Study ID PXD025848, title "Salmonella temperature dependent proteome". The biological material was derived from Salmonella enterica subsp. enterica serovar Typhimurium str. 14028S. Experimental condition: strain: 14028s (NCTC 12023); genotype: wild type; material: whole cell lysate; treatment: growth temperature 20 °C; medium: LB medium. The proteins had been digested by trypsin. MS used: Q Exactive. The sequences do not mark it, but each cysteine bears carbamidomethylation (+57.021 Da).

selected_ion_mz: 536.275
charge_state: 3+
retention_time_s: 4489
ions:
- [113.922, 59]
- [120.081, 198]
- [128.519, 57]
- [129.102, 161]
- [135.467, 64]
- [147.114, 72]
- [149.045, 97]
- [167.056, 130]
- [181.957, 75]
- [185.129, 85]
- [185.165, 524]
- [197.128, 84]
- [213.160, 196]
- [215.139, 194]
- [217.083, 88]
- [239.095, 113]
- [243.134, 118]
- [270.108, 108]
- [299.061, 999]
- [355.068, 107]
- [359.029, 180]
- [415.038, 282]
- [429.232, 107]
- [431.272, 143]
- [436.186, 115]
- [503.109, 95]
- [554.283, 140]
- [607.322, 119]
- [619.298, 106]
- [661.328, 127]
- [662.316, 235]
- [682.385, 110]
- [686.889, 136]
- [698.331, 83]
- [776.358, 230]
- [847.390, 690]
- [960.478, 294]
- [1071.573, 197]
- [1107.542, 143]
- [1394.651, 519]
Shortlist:
#1 VIASEFLADDDQRK	very high, 99%
Modifications: none
Backbone bonds with an ion: 9 of 13
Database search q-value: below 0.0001
Residues the ladder does not order: V1-I2, S4-E5, Q12-R13
Identified fragments:
* 120.081 = imm. F
* 129.102 = y1-H2O
* 147.114 = y1
* 185.129 = int(IA)
* 185.165 = a2
* 213.160 = b2
* 217.083 = int(SE)
* 431.272 = y3
* 554.283 = y9++
* 661.328 = y5
* 662.316 = y11++
* 776.358 = y6
* 847.390 = y7
* 960.478 = y8
* 1107.542 = y9
* 1394.651 = y12